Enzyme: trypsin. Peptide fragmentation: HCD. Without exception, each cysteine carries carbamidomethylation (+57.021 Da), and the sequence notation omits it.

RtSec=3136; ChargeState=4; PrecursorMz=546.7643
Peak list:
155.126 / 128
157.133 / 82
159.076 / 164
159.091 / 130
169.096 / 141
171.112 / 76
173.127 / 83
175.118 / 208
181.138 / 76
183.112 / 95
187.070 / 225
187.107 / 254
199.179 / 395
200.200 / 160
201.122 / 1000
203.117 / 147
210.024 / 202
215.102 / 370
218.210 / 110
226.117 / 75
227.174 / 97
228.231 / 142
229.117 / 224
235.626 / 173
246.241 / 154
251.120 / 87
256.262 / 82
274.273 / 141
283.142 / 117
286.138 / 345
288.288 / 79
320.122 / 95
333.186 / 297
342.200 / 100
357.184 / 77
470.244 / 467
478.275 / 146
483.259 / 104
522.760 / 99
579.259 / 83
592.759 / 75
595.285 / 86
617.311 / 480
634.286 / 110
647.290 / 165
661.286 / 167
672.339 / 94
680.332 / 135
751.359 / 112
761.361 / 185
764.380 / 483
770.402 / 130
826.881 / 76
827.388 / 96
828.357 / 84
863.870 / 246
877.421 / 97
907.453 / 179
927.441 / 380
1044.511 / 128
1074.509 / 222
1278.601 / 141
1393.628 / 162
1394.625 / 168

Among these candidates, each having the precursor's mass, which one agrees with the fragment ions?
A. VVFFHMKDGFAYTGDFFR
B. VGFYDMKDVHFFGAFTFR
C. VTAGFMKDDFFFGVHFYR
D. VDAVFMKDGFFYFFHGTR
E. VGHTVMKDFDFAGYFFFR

Option D: VDAVFMKDGFFYFFHGTR. Matched b and y ion counts: 1 for A, 2 for B, 2 for C, 14 for D and 2 for E.

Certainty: 99%
Fragment annotation: y_6 = 764.380 | y_5 = 617.311 | y_4 = 470.244 | y_7 = 927.441 | b_2 = 215.102 | b_3 = 286.138 | y_3 = 333.186 | a_2 = 187.107 | y_8 = 1074.509 | y_1 = 175.118 | y_12 2+ = 761.361 | y_4 2+ = 235.626 | y_11 iso1 = 1394.625 | y_11 = 1393.628 | y_10 = 1278.601 | y_13 2+ iso1 = 827.388 | int. DGF = 320.122 | y_13 2+ = 826.881